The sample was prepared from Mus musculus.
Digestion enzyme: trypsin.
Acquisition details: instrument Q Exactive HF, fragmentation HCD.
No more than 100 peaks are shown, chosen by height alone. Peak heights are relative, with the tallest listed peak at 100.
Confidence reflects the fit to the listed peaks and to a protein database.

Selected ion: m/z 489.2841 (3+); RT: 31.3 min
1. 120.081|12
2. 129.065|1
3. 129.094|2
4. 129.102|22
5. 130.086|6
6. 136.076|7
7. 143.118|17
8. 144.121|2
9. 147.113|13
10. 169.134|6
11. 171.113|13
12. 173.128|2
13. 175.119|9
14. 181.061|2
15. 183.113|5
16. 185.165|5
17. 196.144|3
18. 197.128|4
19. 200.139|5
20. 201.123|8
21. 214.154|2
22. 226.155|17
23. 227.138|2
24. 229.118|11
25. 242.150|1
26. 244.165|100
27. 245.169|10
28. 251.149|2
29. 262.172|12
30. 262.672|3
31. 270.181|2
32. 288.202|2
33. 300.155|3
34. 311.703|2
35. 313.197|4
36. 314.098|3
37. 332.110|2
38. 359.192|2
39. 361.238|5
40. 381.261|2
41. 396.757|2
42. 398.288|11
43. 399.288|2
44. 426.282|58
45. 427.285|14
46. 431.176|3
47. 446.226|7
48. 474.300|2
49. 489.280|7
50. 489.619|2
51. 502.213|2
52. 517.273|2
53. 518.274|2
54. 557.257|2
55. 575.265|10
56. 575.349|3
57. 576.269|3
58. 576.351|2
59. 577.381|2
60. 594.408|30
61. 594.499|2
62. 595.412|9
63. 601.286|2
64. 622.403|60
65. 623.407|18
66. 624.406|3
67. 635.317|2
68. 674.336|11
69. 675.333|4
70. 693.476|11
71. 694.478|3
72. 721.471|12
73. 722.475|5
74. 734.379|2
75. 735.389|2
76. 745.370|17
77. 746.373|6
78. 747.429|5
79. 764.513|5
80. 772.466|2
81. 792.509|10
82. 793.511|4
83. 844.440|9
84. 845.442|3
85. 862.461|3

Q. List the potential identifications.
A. RVGIPVVAVESDPK - near certain

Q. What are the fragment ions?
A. y2 (244.165) | b6 (622.403) | b4 (426.282) | a6 (594.408) | y1-H2O (129.102) | b6 isotope (623.407) | int(GI-CO) (143.118) | y7 (745.370) | y2-H2O (226.155) | b4 isotope (427.285) | int(GI) (171.113) | y1 (147.113) | b7 (721.471) | b5++ (262.172) | b2-NH3++ (120.081) | a7 (693.476) | y6 (674.336) | a4 (398.288) | int(VE) (229.118) | b8 (792.509) | y2 isotope (245.169) | y5 (575.265) | a6 isotope (595.412) | y8 (844.440) | int(VE-CO) (201.123) | y4 (446.226) | parent+++ (489.280) | y7 isotope (746.373) | int(PV-CO) (169.134) | y1-NH3 (130.086) | a8 (764.513) | b7 isotope (722.475) | b7++ (361.238) | int(PV) (197.128) | b8 isotope (793.511) | b3 (313.197) | int(AVE) (300.155) | a7 isotope (694.478) | y8 isotope (845.442) | y5 isotope (576.269) | b6 2nd isotope (624.406) | int(ESD-H2O) (314.098) | b5++ isotope (262.672) | int(VESD) (431.176) | y3 (359.192) | y5-H2O (557.257) | y2-NH3 (227.138) | parent+++ isotope (489.619) | a4 isotope (399.288) | int(ESD) (332.110) | int(GI-CO) isotope (144.121) | int(VGI) (270.181) | b6++ (311.703) | b8++ (396.757)

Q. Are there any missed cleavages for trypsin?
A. missed=1; after R1.

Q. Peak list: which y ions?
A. y1, y2, y3, y4, y5, y6, y7 and y8.